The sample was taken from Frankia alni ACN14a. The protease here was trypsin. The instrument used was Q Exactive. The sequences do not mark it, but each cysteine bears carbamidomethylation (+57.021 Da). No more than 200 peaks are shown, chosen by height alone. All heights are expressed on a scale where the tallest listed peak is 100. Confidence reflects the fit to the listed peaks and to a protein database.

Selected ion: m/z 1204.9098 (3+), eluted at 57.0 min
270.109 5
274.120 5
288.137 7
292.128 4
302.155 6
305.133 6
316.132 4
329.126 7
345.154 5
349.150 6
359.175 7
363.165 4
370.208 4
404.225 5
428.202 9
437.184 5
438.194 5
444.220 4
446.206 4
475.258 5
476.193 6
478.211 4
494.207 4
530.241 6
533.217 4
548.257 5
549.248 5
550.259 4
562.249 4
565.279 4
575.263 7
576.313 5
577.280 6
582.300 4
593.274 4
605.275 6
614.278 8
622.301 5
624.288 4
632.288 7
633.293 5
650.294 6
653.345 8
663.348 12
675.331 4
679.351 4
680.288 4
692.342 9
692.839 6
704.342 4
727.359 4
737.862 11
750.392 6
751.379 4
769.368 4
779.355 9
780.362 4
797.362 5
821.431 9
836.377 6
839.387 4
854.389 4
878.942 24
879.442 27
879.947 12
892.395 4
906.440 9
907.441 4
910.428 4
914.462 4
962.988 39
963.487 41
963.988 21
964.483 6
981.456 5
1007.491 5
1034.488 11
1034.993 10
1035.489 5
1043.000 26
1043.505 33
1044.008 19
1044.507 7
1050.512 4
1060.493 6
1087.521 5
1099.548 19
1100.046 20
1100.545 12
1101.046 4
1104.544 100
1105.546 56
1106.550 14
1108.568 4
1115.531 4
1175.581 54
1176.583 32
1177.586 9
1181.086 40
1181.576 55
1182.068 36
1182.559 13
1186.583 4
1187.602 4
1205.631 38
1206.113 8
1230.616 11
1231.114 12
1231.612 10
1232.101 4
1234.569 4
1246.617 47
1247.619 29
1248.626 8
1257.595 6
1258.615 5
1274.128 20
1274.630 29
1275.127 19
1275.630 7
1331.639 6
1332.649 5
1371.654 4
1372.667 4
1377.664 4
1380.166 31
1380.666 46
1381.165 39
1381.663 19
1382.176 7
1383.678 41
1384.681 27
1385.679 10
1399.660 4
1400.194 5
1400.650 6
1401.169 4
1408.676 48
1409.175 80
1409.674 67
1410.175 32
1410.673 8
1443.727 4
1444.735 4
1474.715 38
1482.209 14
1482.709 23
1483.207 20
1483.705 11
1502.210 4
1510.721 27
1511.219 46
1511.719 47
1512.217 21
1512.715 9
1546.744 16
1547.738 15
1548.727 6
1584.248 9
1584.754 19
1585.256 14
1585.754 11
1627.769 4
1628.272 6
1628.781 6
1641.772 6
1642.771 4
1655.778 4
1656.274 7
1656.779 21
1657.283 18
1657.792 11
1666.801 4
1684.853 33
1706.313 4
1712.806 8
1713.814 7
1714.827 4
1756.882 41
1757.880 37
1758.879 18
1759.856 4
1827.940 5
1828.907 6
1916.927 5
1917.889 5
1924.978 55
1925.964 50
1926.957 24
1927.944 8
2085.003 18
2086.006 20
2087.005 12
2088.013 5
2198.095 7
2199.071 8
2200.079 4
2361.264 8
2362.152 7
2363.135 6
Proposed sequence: AMVGSFGFGPDSVYLCPAPLYHAAPTGWSTATQR [0.99]
Molecular formula: C164H238N42O47S2
Precursor mass error: +3.0 ppm
Share of listed intensity explained: 76%
Backbone bonds with an ion: 28 of 33
Organism: Frankia alni
Observed mass: 3611.708 Da
Order taken from the database: A1-V3, P19-L20, G27-W28, Q33-R34
Annotated peaks: 1104.544 (y10), 1409.175 (y26^2 13C), 1409.674 (y26^2 13C2), 1105.546 (y10 13C), 1924.978 (y18), 1175.581 (y11), 1408.676 (y26^2), 1246.617 (y12), 1511.719 (y28^2 13C2), 1511.219 (y28^2 13C), 1380.666 (y25^2 13C), 1756.882 (y16), 963.487 (y18^2 13C), 1383.678 (y13), 1181.086 (y21^2), 962.988 (y18^2), 1381.165 (y25^2 13C2), 1757.880 (y16 13C), 1043.505 (y19^2 13C), 1410.175 (y26^2 13C3), 1176.583 (y11 13C), 1380.166 (y25^2), 1247.619 (y12 13C), 1274.630 (y23^2 13C), 1384.681 (y13 13C), 1510.721 (y28^2), 879.442 (y16^2 13C), 1043.000 (y19^2), 878.942 (y16^2), 1482.709 (y27^2 13C), 1512.217 (y28^2 13C3), 963.988 (y18^2 13C2), 1656.779 (b32^2 13C2), 1483.207 (y27^2 13C2), 1100.046 (y20^2 13C), 1274.128 (y23^2), 2086.006 (y19 13C), 1584.754 (y29^2 13C), 1099.548 (y20^2), 1275.127 (y23^2 13C2), 1381.663 (y25^2 13C3), 1044.008 (y19^2 13C2), 2085.003 (y19), 1657.283 (b32^2 13C3), 1758.879 (y16 13C2), 1546.744 (y14), 1547.738 (y14 13C), 1585.256 (y29^2 13C2), 1106.550 (y10 13C2), 1482.209 (y27^2), 663.348 (y6), 1231.114 (y22^2 13C), 2087.005 (y19 13C2), 879.947 (y16^2 13C2), 1100.545 (y20^2 13C2), 1585.754 (y29^2 13C3), 1034.488 (y19-17^2), 1230.616 (y22^2), 1483.705 (y27^2 13C3), 1231.612 (y22^2 13C2), 1385.679 (y13 13C2), 1034.993 (y19-17^2 13C), 906.440 (y8), 1584.248 (y29^2), 692.342 (y13^2), 1177.586 (y11 13C2), 428.202 (b5-18), 779.355 (b8-18), 1248.626 (y12 13C2), 653.345 (internal PLYHAA), 329.126 (internal CPA), 288.137 (internal MVG), 575.263 (b6-18), 1656.274 (b32^2 13C), 1275.630 (y23^2 13C3), 1044.507 (y19^2 13C3), 2198.095 (y20), 632.288 (b7-18), 359.175 (b4), 836.377 (b9-18), 1628.272 (y30^2 13C), 1331.639 (y24^2), 1628.781 (y30^2 13C2), 302.155 (b3), 692.839 (y13^2 13C), 964.483 (y18^2 13C3), 349.150 (internal GSFG), 650.294 (b7), 437.184 (internal YLC), 274.120 (internal LC), 1087.521 (y10-17), 1035.489 (y19-17^2 13C2), 1007.491 (y9), 404.225 (y3), 797.362 (b8), 1827.940 (y17), 2088.013 (y19 13C3), 345.154 (internal TGW), 622.301 (a7), 270.109 (internal GPD), 633.293 (b7-18 13C), 576.313 (y5), 475.258 (y4), 446.206 (b5), 565.279 (a6), 907.441 (y8 13C), 675.331 (internal PDSVYL), 1101.046 (y20^2 13C3), 1371.654 (y25-17^2), 1234.569 (b13-18), 562.249 (internal PDSVY), 593.274 (b6), 1399.660 (y26-18^2), 1502.210 (y28-17^2), 582.300 (internal PLYHA), 854.389 (b9), 780.362 (b8-18 13C), 769.368 (a8), 1655.778 (b32^2), 292.128 (internal GSF), 1627.769 (y30^2), 914.462 (y17^2)